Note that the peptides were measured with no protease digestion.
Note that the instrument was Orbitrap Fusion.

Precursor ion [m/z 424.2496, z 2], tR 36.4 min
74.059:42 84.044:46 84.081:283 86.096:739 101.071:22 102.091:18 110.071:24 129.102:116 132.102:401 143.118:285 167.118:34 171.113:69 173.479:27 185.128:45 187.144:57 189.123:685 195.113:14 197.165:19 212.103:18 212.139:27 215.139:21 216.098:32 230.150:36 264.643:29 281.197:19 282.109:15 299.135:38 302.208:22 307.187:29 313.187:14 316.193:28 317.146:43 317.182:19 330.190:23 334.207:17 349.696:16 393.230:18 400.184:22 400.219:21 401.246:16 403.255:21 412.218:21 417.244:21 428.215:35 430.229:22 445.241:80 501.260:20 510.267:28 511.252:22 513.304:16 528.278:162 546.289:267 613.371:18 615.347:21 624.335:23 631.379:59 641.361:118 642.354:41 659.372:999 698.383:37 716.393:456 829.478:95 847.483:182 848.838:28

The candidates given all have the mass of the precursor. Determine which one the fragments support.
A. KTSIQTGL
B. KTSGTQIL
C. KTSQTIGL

C fits best. How many b and y ions does each candidate match? 7 for A, 4 for B and 11 for C.

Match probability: 99%
Ion assignments:
132.10 → y1
189.12 → y2
302.21 → y3
403.26 → y4
230.15 → b2
317.18 → b3
445.24 → b4
546.29 → b5
659.37 → b6
330.19 → b6 2+
716.39 → b7
171.11 → y2-H2O
513.30 → y5-H2O
212.14 → b2-H2O
428.22 → b4-NH3
528.28 → b5-H2O
264.64 → b5-H2O 2+
641.36 → b6-H2O
698.38 → b7-H2O
349.70 → b7-H2O 2+
417.24 → a4
631.38 → a6
847.48 → precursor
187.14 → TI-CO internal
215.14 → TI internal
216.10 → SQ internal
299.14 → TSQ-H2O internal
317.15 → TSQ internal
400.22 → QTIG internal
430.23 → SQTI internal
74.06 → imm T
84.04 → imm Q-NH3
84.08 → imm K-NH3
86.10 → imm L/I
101.07 → imm Q